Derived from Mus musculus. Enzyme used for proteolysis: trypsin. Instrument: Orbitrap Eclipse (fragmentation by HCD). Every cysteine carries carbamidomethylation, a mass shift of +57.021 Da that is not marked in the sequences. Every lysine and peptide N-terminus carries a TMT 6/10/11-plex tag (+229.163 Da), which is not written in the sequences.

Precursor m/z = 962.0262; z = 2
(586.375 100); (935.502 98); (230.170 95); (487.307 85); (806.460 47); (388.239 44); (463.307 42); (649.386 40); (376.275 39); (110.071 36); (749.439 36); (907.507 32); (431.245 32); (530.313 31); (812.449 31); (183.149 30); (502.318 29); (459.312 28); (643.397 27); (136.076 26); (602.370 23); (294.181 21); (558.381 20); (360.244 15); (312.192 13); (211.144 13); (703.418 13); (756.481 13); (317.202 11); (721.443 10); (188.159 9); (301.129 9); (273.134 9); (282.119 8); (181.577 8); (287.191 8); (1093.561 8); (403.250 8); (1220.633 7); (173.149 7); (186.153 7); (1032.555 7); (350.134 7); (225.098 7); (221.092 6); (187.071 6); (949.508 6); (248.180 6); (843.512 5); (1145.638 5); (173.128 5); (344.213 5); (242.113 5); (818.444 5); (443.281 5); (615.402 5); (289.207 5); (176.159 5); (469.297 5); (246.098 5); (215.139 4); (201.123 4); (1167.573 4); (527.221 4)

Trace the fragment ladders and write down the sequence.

The neutral mass is 1922.038 Da for the 2+ precursor at m/z 962.0262.

y ions: C-terminus first, starting mass water plus a proton (19.018):
y1 376.275: +357.257 = K(+229.16)
y3 602.370: +226.095 = a gap that may be E + P (this step gives no order)
y4 703.418: +101.048 = T
y5 818.444: +115.026 = D
y? 1167.573: +349.129 = a gap that may be W + Y (this step gives no order)
Remaining mass between the last y ion and MH+: 755.47 = a gap (residues unknown)

b ions: N-terminus first, starting mass one proton (1.007):
b1 317.202: +316.195 = S with the terminal +229.16
b2 431.245: +114.043 = N
b3 530.313: +99.068 = V
b4 643.397: +113.084 = L/I
b5 756.481: +113.084 = L/I
b6 843.512: +87.031 = S
b? 1220.633: +377.121 = a gap (residues unknown)

The complement of y 818.444 lies 262.10 from b 843.512: a gap that may be D + F, or M + M (this step gives no order)

Reading, N- to C-terminus: SNVLLS[262.10 Da]DT[226.095 Da]K (unresolved stretches are given as masses). Mass does not tell L from I, so L stands for either.

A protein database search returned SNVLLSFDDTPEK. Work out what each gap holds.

FD accounts for the 262.10 gap (calc. 262.095).
PE accounts for the 226.095 gap (calc. 226.095).
Calculated mass 1922.040 Da; observed 1922.038 Da.

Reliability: 0.99
Interpreted peaks:
376.275 → y1
602.370 → y3
703.418 → y4
818.444 → y5
1167.573 → y8
317.202 → b1
431.245 → b2
530.313 → b3
643.397 → b4
756.481 → b5
843.512 → b6
1220.633 → b9
487.307 → y2-H2O
289.207 → a1
403.250 → a2
502.318 → a3
615.402 → a4
350.134 → int SFD
230.170 → intact tag